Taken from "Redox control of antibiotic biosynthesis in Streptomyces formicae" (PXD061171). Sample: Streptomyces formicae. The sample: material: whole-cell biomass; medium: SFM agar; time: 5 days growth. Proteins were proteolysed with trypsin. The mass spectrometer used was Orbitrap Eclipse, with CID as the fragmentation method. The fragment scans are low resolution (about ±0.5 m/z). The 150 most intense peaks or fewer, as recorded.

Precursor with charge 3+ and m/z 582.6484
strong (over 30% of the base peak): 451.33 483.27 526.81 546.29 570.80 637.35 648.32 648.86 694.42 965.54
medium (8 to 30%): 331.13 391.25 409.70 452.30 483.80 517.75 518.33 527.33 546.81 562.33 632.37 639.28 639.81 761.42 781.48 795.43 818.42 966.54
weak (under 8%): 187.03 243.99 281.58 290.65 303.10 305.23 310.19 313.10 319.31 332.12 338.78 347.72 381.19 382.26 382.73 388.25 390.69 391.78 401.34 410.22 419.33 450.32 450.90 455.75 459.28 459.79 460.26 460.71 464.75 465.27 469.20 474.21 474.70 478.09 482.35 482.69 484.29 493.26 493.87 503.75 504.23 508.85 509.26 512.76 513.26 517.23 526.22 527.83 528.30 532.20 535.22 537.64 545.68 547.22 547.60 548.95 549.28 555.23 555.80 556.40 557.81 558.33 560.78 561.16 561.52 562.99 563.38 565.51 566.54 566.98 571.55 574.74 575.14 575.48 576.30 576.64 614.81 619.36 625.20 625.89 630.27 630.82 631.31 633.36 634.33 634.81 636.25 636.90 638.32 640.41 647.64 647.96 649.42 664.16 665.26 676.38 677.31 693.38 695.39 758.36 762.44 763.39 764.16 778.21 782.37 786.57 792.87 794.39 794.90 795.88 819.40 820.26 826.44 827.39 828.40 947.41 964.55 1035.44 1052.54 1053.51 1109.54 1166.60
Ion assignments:
m/z 451.33: y1 +K[TMTpro]
m/z 637.35: y3 +GE
m/z 694.42: y4 +G
m/z 347.72: y4(2+)
m/z 781.48: y5 +S
m/z 464.75: y6(2+) +F
m/z 493.26: y7(2+) +G
m/z 557.81: y8(2+) +E
m/z 518.33: b2 +[TMTpro]-NV
m/z 632.37: b3 +N
m/z 761.42: b4 +E
m/z 818.42: b5 +G
m/z 409.70: b5(2+)
m/z 965.54: b6 +F
m/z 483.27: b6(2+)
m/z 1052.54: b7 +S
m/z 526.81: b7(2+)
m/z 648.32: b10(2+) +GGE
m/z 562.33: y2-18
m/z 619.36: y3-18
m/z 676.38: y4-18
m/z 763.39: y5-18
m/z 474.21: b6-18(2+)
m/z 517.75: b7-18(2+)
m/z 546.29: b8-18(2+)
m/z 639.28: b10-18(2+)
m/z 391.25: a1 or y5(2+)
m/z 452.30: y1 M+1
m/z 633.36: b3 M+1
m/z 638.32: y3 M+1
m/z 677.31: y4-18 M+1
m/z 695.39: y4 M+1
m/z 762.44: b4 M+1
m/z 782.37: y5 M+1
m/z 819.40: b5 M+1
m/z 966.54: b6 M+1
m/z 1053.51: b7 M+1
Match: [TMTpro]-NVNEGFSGGEK[TMTpro] (confidence 0.99)
Mass error: -0.4 ppm
Matched intensity: 66%
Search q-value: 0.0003
Neutral mass: 1744.923 Da
Order taken from the database: N1-V2, G9-E10